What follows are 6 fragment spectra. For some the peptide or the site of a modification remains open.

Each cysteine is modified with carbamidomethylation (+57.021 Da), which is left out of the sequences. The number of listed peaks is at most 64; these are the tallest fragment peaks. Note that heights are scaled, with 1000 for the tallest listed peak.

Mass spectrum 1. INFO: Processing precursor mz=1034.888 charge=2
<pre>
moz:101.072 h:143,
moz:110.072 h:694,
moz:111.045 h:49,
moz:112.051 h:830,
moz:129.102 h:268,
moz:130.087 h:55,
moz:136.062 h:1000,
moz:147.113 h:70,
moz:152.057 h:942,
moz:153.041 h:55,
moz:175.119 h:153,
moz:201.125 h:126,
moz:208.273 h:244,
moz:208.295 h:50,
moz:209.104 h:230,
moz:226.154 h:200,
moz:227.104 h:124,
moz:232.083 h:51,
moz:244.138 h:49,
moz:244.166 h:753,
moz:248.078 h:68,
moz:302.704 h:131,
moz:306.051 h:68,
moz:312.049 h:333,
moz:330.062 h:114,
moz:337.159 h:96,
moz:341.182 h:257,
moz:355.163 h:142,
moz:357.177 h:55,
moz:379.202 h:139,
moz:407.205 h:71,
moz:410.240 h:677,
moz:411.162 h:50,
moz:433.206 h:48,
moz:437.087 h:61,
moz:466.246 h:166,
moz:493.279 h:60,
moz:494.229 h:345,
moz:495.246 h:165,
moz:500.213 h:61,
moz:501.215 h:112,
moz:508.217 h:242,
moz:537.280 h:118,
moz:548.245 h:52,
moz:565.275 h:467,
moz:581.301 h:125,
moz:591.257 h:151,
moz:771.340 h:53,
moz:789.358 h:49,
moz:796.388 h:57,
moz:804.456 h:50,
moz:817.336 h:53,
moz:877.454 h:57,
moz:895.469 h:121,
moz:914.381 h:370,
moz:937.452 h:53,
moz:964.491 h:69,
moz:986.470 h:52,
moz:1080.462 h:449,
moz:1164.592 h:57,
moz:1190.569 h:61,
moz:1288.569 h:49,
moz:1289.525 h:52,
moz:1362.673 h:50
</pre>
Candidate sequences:
1. DGPEQSNYPS[Phospho]PPGDDEER	80%
2. DGPEQS[Phospho]NYPSPPGDDEER	10%
These differ only in where the modification sits.
Protein's organism: Neurospora crassa
Identified fragments (top candidate): y1 175.119, y3 433.206, y7 817.336, y8 914.381, y10-H3PO4 1080.462, Q immonium 101.072

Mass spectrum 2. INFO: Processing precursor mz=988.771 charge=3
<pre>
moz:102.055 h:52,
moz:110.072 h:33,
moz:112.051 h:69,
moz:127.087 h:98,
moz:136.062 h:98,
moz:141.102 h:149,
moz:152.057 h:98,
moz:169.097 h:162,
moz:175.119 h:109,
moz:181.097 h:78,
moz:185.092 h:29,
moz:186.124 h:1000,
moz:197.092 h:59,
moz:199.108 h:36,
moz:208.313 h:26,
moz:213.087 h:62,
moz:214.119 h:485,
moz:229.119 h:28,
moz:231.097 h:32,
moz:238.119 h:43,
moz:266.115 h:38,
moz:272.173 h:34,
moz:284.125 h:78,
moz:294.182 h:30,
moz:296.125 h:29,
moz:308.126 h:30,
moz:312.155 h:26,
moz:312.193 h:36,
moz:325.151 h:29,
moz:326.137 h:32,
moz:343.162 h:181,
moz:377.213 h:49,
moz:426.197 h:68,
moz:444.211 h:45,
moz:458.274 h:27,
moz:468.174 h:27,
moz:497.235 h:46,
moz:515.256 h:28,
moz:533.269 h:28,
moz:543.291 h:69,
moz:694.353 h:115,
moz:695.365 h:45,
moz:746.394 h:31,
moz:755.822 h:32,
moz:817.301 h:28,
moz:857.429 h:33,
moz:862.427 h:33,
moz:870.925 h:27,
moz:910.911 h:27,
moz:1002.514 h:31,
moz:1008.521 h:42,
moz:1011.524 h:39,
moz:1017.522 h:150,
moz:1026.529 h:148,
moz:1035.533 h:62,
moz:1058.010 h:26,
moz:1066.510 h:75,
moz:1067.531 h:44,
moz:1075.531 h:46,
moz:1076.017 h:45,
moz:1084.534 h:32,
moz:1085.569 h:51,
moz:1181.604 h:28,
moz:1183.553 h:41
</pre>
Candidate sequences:
1. NVETAS[Phospho]DPTIVQQGSSSPELGRSS[Phospho]TTR	20%
2. NVETASDPTIVQQGSSS[Phospho]PELGRSS[Phospho]TTR	20%
3. NVETAS[Phospho]DPTIVQQGSSSPELGRS[Phospho]STTR	15%
4. NVETASDPTIVQQGSSS[Phospho]PELGRS[Phospho]STTR	15%
These differ only in where the modification sits.
Identified fragments (top candidate): y1 175.119, y3 377.213, y10 1183.553, y20(2+) 1084.534, b2 214.119, b3 343.162, b4 444.211, b5 515.256, y5-H3PO4 533.269, y7-H3PO4 746.394, y10-H3PO4 1085.569, y10-H3PO4(2+) 543.291, y20-H3PO4(2+) 1035.533, y20-H2O(2+) 1075.531, y20-NH3(2+) 1076.017, b2-NH3 197.092, b3-H2O 325.151, b3-NH3 326.137, b4-H2O 426.197, b5-H2O 497.235, a2 186.124, int. PT-H2O 181.097, int. SP 185.092, int. PT 199.108, int. DP 213.087, int. VE 229.119, int. ET 231.097, int. PTI-H2O 294.182, int. PTI 312.193, E immonium 102.055

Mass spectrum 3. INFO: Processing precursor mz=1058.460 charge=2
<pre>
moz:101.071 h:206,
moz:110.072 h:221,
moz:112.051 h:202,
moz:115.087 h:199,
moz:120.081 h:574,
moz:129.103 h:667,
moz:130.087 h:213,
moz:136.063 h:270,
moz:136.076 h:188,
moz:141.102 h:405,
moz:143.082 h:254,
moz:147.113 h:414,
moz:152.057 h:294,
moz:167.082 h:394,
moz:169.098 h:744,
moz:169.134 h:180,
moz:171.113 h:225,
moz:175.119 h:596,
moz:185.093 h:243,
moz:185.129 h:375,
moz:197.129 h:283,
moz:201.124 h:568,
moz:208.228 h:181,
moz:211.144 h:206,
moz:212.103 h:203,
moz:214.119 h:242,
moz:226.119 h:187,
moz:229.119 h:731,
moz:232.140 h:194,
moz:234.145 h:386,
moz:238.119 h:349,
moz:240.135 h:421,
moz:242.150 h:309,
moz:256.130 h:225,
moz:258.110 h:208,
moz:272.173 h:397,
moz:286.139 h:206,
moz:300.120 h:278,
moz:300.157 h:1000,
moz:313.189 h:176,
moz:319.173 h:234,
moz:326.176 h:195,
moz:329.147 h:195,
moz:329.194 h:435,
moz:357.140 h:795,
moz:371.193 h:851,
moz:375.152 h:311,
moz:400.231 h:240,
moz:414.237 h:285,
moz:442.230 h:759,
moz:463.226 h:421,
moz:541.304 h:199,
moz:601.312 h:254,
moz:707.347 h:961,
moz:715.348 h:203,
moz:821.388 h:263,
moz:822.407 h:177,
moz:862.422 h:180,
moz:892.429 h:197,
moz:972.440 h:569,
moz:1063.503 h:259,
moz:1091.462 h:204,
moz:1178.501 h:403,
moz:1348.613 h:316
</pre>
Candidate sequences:
1. DLAAAVEGLSCS[Phospho]FNSNAGPR	85%
2. DLAAAVEGLS[Phospho]CSFNSNAGPR	15%
These differ only in where the modification sits.
Elemental formula: C84H135N26O34PS
Monoisotopic mass: 2114.9092 Da
Protein's organism: Neurospora crassa
Identified fragments (top candidate): y1 175.119, y2 272.173, y3 329.194, y4 400.231, y6 601.312, y7 715.348, y8 862.422, b2 229.119, b3 300.157, b4 371.193, b5 442.230, b6 541.304, y10-H3PO4 1091.462, y11-H3PO4 1178.501, y13-H3PO4 1348.613, a2 201.124, a5 414.237, int. AAA 214.119, int. AGP 226.119, int. AAV 242.150, int. VEG 286.139, int. AAAV 313.189, F immonium 120.081

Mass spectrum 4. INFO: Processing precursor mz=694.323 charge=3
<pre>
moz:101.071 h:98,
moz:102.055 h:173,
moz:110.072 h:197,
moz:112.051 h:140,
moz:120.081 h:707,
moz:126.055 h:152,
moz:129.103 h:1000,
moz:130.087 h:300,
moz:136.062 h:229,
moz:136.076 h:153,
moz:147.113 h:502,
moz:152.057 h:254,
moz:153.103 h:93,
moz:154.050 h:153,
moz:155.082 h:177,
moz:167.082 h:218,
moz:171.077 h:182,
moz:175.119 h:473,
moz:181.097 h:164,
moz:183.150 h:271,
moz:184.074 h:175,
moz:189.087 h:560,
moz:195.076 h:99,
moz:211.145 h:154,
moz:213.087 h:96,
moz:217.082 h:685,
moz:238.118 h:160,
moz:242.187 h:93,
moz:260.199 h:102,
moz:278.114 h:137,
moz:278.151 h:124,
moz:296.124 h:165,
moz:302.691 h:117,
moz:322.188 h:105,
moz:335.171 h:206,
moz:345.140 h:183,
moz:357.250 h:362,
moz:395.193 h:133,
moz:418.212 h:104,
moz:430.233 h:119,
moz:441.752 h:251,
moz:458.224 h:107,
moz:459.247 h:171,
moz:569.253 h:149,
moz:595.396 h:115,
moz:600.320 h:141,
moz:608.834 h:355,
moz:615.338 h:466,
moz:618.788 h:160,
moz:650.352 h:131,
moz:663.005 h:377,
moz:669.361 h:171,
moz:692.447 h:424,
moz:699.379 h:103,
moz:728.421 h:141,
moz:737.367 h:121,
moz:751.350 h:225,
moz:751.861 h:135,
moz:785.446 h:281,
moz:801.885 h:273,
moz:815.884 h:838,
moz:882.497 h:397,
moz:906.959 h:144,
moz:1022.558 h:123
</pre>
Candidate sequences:
1. SEAGIKT[Phospho]PPGT[Phospho]PGLGVHFR	99%
Elemental formula: C86H139N25O31P2
Monoisotopic mass: 2079.9544 Da
Protein's organism: Neurospora crassa
Identified fragments: y1 175.119, y2 322.188, y3 459.247, y5 615.338, y6 728.421, y7 785.446, y8 882.497, y8(2+) 441.752, b2 217.082, b4 345.140, b5 458.224, y10-H3PO4 1022.558, y12-H3PO4(2+) 608.834, b7-H3PO4 669.361, a2 189.087, a5 430.233, E immonium 102.055, H immonium 110.072, F immonium 120.081

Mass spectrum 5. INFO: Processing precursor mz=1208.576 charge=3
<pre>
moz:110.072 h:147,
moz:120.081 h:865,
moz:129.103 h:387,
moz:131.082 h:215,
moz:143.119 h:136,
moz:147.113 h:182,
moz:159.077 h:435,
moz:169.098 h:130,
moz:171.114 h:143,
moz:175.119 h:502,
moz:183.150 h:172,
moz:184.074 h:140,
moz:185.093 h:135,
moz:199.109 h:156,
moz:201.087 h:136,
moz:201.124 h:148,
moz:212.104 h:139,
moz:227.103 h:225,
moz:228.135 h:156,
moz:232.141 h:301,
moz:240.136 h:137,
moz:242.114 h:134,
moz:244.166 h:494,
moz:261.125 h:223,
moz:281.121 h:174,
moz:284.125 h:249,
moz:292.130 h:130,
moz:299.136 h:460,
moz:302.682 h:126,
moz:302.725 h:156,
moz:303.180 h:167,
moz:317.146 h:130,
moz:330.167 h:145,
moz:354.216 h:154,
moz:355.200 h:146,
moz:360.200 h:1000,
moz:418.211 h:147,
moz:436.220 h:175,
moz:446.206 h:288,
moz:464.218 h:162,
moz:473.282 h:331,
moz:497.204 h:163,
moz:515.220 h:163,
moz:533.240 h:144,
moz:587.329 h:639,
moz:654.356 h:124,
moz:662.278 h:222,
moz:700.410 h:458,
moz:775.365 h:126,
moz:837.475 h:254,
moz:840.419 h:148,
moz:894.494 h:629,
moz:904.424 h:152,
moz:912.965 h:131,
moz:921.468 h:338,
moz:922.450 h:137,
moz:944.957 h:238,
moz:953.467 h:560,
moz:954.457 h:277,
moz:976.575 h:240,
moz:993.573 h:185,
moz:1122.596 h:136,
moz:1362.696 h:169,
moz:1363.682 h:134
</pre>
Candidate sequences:
1. SATGFSELEASSLAVGLPEGLM[Oxidation]GNS[Phospho]EVGHLNIGAGR	90%
Elemental formula: C150H244N43O57PS
Monoisotopic mass: 3622.6975 Da
Protein's organism: Neurospora crassa
Identified fragments: y1 175.119, y2 232.141, y3 303.180, y4 360.200, y5 473.282, y6 587.329, y7 700.410, y8 837.475, y9 894.494, y10 993.573, y11 1122.596, b2 159.077, b4 317.146, b5 464.218, y14-H3PO4 1362.696, y17-H3PO4(2+) 840.419, y19-H3PO4(2+) 953.467, b3-H2O 242.114, b4-H2O 299.136, b5-H2O 446.206, b6-H2O 533.240, b7-H2O 662.278, b8-H2O 775.365, a2 131.082, a5 436.220, int. AV-CO 143.119, int. AV 171.114, int. PE-CO 199.109, int. EA 201.087, int. SL 201.124, int. PE 227.103, int. LN 228.135, int. PEG 284.125, int. GFS 292.130, int. SEL 330.167, H immonium 110.072, F immonium 120.081

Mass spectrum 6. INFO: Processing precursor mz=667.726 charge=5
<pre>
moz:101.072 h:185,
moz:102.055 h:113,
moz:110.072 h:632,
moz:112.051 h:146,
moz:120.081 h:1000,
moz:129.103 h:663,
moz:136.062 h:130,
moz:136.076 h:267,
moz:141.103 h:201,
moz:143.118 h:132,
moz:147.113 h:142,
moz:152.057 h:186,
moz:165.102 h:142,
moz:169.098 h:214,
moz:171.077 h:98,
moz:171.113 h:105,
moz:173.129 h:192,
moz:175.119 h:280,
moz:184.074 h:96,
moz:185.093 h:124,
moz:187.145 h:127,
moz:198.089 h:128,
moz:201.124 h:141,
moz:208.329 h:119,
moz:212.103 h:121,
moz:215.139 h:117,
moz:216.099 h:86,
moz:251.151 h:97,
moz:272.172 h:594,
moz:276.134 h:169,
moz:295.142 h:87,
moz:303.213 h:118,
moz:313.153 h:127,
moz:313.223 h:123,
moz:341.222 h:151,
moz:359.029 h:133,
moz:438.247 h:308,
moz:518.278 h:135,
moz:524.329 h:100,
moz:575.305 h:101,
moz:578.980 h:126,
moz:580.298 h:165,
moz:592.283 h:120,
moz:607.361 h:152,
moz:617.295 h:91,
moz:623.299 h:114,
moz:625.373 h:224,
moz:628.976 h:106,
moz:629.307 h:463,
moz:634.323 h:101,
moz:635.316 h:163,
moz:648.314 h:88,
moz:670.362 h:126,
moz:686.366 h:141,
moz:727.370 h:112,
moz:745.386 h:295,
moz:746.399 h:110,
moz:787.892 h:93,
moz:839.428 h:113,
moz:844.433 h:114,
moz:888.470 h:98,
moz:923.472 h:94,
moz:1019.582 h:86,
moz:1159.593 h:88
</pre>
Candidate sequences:
1. KLAPNTPPSLFQPAPSHIT[Phospho]PPHT[Phospho]PTEDRK	70%
2. KLAPNTPPSLFQPAPS[Phospho]HITPPHT[Phospho]PTEDRK	15%
These differ only in where the modification sits.
Protein's organism: Neurospora crassa
Identified fragments (top candidate): y1 147.113, y2 303.213, y6 745.386, b3 313.223, b5 524.329, b6 625.373, b10 1019.582, y1-H2O 129.103, y6-H2O 727.370, y10-H3PO4 1159.593, y10-H3PO4(2+) 580.298, b6-H2O 607.361, int. PNT-H2O 295.142, int. PNT 313.153, Q immonium 101.072, E immonium 102.055, H immonium 110.072, F immonium 120.081

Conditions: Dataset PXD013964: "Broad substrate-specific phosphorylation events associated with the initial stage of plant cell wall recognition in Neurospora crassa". The origin of the sample is Neurospora crassa. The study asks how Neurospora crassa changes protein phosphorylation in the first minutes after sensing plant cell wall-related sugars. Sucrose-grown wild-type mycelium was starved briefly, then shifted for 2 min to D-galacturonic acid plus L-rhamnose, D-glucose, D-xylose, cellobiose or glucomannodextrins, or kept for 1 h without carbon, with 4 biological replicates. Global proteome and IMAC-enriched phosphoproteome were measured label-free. The protease used was trypsin. Mass spectrometer used: Q Exactive.